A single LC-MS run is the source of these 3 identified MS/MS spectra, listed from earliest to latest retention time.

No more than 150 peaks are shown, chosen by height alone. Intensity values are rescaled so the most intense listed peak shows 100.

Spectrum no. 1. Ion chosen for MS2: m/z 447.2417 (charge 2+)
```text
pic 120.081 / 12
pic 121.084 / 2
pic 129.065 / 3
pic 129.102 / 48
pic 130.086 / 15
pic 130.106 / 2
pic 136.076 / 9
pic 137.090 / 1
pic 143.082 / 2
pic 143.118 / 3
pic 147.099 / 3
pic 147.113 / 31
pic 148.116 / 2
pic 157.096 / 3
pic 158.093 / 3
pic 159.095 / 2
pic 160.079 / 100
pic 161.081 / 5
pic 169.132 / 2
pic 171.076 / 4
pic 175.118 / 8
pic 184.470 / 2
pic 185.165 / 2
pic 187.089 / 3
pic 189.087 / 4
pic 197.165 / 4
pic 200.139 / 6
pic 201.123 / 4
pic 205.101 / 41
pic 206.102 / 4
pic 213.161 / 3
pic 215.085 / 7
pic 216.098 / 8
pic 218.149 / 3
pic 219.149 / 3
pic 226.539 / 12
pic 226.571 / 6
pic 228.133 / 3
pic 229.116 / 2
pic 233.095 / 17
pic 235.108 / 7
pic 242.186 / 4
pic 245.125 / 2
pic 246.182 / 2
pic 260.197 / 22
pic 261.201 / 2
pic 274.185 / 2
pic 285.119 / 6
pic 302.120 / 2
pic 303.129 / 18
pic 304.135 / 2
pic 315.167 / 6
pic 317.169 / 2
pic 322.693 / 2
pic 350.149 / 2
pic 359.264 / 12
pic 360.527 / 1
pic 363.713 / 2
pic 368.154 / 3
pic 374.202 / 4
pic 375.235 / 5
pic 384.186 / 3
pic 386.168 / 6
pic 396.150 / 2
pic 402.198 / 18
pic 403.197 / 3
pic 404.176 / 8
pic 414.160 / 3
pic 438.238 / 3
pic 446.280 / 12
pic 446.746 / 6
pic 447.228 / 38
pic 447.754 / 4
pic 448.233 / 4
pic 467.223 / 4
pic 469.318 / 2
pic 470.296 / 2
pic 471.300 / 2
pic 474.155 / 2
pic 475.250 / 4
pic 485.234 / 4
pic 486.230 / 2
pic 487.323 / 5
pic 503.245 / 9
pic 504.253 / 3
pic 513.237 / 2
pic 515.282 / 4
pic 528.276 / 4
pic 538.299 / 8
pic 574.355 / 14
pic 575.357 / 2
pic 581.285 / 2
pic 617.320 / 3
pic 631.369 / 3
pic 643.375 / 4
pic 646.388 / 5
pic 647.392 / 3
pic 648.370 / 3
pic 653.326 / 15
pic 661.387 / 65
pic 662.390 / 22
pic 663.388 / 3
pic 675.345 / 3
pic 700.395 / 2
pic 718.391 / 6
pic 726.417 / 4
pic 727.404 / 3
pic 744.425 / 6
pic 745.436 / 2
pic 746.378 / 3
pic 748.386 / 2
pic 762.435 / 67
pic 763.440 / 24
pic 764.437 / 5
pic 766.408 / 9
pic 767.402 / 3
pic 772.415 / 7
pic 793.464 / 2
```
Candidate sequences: {"MTSSQVLK": "99%"}
Formula: C37H68N10O13S | Calculated monoisotopic mass: 892.4688 Da | Precursor mass error: +0.0 ppm | Backbone bonds with an ion: 7 of 7 | Species: Fervidobacterium pennivorans | Residues the ladder does not order: none
Matched peaks:
147.113	y1
260.197	y2
359.264	y3
487.323	y4
574.355	y5
661.387	y6
762.435	y7
233.095	b2
129.102	y1-H2O
130.086	y1-NH3
470.296	y4-NH3
643.375	y6-H2O
744.425	y7-H2O
215.085	b2-H2O
302.120	b3-H2O
205.101	a2
438.238	precursor-H2O(2+)
285.119	SSQ-H2O internal
303.129	SSQ internal
315.167	SQV internal
402.198	SSQV internal
404.176	TSSQ internal
130.106	y1-H2O isotope
148.116	y1 isotope
206.102	a2 isotope
261.201	y2 isotope
304.135	SSQ internal isotope
575.357	y5 isotope
662.390	y6 isotope
663.388	y6 2nd isotope
763.440	y7 isotope
764.437	y7 2nd isotope
Probable co-eluting peptide: KIDYISR (2+), giving y1 175.118, b2 242.186, y3 375.235, y4 538.299, y5 653.326, y6 766.408

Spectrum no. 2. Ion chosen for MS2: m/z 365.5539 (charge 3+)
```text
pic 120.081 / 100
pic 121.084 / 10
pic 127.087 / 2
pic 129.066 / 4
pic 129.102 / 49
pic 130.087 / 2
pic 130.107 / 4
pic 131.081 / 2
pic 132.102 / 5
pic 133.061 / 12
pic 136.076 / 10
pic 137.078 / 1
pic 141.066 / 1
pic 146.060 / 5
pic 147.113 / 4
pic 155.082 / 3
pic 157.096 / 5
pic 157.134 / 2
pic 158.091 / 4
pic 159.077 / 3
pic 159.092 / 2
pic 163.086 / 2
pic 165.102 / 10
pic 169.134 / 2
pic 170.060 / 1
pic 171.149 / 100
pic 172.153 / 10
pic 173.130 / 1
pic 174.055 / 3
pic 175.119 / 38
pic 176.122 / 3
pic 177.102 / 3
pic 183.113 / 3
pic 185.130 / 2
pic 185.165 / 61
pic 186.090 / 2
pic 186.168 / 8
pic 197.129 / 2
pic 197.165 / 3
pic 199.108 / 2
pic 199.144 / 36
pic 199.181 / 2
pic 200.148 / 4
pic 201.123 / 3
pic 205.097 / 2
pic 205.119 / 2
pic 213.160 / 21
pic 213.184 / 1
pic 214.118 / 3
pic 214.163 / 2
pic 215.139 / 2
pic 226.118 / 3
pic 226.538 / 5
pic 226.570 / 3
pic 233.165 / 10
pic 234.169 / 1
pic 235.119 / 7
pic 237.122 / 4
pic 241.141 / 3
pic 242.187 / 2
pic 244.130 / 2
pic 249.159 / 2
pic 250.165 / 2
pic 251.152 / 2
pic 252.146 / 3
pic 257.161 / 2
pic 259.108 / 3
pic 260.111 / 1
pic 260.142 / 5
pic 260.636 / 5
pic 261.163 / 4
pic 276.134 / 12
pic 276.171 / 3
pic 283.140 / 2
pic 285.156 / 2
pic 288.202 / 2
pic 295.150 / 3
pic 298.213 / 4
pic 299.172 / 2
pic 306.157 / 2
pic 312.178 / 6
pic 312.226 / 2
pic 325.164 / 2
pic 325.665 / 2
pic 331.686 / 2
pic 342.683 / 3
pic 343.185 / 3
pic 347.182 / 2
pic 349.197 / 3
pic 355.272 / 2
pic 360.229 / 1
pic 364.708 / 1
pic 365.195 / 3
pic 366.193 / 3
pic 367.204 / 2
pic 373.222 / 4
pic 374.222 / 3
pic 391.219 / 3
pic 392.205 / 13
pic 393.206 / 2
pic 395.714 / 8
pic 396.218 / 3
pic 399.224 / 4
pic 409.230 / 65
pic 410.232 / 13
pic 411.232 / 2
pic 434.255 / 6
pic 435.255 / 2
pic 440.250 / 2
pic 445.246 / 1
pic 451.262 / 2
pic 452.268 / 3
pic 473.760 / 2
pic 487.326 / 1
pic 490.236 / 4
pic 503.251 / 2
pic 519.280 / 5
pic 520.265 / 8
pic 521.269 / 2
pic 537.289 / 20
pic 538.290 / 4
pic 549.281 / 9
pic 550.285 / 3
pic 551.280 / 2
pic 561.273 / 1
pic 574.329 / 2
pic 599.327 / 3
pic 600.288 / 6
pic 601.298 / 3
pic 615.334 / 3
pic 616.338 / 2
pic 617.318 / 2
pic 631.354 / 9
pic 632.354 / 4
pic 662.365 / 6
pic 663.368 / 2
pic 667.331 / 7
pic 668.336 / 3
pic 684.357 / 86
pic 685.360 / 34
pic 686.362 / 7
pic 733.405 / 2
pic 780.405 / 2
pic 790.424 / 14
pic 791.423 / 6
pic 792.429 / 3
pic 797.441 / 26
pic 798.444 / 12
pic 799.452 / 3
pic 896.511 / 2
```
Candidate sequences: {"VVVIFQPHR": "99%"}
Formula: C52H83N15O11 | Calculated monoisotopic mass: 1093.6396 Da | Precursor mass error: +0.2 ppm | Backbone bonds with an ion: 7 of 8 | Species: Fervidobacterium pennivorans | Residues the ladder does not order: none
Matched peaks:
175.119	y1
312.178	y2
409.230	y3
205.119	y3(2+)
537.289	y4
684.357	y5
342.683	y5(2+)
797.441	y6
399.224	y6(2+)
896.511	y7
199.144	b2
298.213	b3
158.091	y1-NH3
295.150	y2-NH3
391.219	y3-H2O
392.205	y3-NH3
519.280	y4-H2O
520.265	y4-NH3
260.636	y4-NH3(2+)
667.331	y5-NH3
171.149	a2
185.165	VI-CO internal
213.160	VI internal
226.118	QP internal
235.119	PH internal
276.134	FQ internal
312.226	VVI internal
360.229	VIF internal
120.081	imm(F)
121.084	imm(F) isotope
172.153	a2 isotope
176.122	y1 isotope
186.168	VI-CO internal isotope
200.148	b2 isotope
214.163	VI internal isotope
343.185	y5(2+) isotope
393.206	y3-NH3 isotope
410.232	y3 isotope
411.232	y3 2nd isotope
521.269	y4-NH3 isotope
538.290	y4 isotope
668.336	y5-NH3 isotope
685.360	y5 isotope
686.362	y5 2nd isotope
798.444	y6 isotope
799.452	y6 2nd isotope

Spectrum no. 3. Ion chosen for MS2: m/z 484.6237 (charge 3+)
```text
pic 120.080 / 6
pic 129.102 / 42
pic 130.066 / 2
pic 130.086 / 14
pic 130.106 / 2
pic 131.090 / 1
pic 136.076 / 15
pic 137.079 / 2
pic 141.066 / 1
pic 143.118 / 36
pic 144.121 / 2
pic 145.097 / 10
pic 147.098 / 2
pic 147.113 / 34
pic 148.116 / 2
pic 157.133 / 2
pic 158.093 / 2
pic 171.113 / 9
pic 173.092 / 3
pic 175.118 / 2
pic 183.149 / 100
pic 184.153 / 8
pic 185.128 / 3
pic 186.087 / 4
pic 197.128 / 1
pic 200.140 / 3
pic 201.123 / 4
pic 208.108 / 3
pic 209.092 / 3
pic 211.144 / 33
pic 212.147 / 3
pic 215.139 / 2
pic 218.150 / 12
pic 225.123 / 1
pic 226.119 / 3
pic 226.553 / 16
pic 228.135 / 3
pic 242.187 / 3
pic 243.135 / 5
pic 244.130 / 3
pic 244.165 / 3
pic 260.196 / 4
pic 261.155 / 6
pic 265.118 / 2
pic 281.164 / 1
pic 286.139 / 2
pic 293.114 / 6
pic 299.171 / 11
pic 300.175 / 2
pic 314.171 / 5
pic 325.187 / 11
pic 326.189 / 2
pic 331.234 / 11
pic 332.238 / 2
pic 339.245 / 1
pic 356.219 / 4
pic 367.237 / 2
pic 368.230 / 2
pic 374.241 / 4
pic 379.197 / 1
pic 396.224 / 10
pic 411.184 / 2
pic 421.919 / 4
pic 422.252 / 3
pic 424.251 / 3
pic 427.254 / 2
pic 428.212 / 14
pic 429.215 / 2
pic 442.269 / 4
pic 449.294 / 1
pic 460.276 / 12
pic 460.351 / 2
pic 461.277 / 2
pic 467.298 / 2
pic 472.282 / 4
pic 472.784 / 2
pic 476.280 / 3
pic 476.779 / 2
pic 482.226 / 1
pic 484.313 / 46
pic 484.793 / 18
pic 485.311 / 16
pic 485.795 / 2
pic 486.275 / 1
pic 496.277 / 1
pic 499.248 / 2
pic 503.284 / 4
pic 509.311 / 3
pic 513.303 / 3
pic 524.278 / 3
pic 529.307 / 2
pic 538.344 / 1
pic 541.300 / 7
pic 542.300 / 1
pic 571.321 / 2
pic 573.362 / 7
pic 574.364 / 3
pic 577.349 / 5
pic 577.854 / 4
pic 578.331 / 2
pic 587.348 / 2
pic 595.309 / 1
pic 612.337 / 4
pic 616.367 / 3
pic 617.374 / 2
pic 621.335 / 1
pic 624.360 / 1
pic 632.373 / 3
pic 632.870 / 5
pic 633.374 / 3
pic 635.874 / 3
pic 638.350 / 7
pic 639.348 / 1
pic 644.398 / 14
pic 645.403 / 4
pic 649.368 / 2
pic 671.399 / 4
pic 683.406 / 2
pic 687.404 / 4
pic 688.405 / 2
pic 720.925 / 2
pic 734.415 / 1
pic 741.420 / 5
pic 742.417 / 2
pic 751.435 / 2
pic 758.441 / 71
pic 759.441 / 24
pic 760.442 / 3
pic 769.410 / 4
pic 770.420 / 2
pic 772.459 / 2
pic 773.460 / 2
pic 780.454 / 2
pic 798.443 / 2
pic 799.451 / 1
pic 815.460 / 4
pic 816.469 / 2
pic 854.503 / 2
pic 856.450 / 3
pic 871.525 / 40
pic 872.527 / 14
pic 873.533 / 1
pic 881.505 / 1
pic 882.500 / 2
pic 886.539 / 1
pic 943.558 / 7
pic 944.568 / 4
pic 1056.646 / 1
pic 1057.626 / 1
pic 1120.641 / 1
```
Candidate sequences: {"GIQPIKQALELNK": "99%"}
Formula: C65H114N18O19 | Calculated monoisotopic mass: 1450.8508 Da | Precursor mass error: -1.0 ppm | Backbone bonds with an ion: 11 of 12 | Species: Fervidobacterium pennivorans | Residues the ladder does not order: G1-I2
Matched peaks:
147.113	y1
261.155	y2
374.241	y3
503.284	y4
616.367	y5
687.404	y6
815.460	y7
943.558	y8
472.282	y8(2+)
1056.646	y9
577.349	y10(2+)
171.113	b2
299.171	b3
396.224	b4
509.311	b5
129.102	y1-H2O
130.086	y1-NH3
244.130	y2-NH3
632.373	y11-H2O(2+)
632.870	y11-NH3(2+)
281.164	b3-H2O
379.197	b4-NH3
587.348	b11-H2O(2+)
143.118	a2
368.230	a4
314.171	ALE internal
356.219	LEL internal
427.254	ALEL internal
467.298	QPIK internal
130.106	y1-H2O isotope
131.090	y1-NH3 isotope
144.121	a2 isotope
148.116	y1 isotope
300.175	b3 isotope
472.784	y8(2+) isotope
577.854	y10(2+) isotope
617.374	y5 isotope
633.374	y11-NH3(2+) isotope
688.405	y6 isotope
816.469	y7 isotope
944.568	y8 isotope

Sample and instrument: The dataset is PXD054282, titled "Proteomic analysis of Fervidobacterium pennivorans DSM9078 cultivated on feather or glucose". The sample under study is from Fervidobacterium pennivorans DSM 9078. Sample conditions: strain: DSM 9078; genome: CP003260. The proteins were cleaved with trypsin. The instrument used was Orbitrap Exploris 480.